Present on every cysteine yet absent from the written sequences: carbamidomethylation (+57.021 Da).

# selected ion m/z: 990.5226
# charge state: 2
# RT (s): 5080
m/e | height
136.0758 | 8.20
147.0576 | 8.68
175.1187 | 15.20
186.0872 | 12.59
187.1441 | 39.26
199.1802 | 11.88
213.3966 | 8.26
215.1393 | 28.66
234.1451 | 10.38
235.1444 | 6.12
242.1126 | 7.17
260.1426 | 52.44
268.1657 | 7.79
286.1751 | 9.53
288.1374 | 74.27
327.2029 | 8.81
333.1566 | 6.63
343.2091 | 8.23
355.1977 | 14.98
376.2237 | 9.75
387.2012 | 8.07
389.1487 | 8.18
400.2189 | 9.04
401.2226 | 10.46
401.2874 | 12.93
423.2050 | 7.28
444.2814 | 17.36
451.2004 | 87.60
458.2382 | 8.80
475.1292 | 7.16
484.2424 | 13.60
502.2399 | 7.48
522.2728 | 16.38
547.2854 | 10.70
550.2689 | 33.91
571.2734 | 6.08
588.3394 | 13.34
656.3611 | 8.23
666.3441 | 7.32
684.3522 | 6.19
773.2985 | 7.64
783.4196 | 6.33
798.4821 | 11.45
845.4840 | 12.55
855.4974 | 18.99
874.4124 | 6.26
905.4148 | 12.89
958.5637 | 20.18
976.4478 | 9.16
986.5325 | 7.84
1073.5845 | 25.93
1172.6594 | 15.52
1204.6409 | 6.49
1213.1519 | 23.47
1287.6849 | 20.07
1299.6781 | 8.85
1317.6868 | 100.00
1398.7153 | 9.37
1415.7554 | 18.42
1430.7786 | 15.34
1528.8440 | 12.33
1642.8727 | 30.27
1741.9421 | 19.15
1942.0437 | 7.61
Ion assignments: 234.15 (y2 +SK) | 444.28 (y4 +PL) | 588.34 (y6 +GS) | 798.48 (y8 +PI) | 855.50 (y9 +G) | 986.53 (y10 +M) | 1317.69 (y13 +PFS) | 1430.78 (y14 +I) | 288.14 (b2 +[Carbamyl]-ML) | 451.20 (b3 +Y) | 550.27 (b4 +V) | 1299.68 (y13-H2O) | 147.06 (a1) | 260.14 (a2) | 423.21 (a3) | 522.27 (a4) | 242.11 (int GSP) | 268.17 (int GPI) | 355.20 (int PIGS) | 376.22 (int LYV) | 136.08 (Imm-Y)
Sequence: [Carbamyl]-MLYVIPFSMGPIGSPLSK, 0.85
Mods: carbamylation on the N-terminus | Molecular formula: C92H146N20O24S2 | Calculated monoisotopic mass: 1979.0260 Da | Bonds covered: 10 of 17 | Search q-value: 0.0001 | Taxon: Dreissena polymorpha | Residues whose order the peaks leave open: M1-L2, P6-S8, P11-I12, G13-S14, P15-L16, S17-K18

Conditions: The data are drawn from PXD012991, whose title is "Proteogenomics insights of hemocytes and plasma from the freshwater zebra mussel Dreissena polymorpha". The sample is from Dreissena polymorpha. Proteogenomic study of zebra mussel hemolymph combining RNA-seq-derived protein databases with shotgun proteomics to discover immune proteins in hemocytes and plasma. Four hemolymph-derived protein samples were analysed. Proteins were subjected to digestion with trypsin. These spectra were measured on Q Exactive.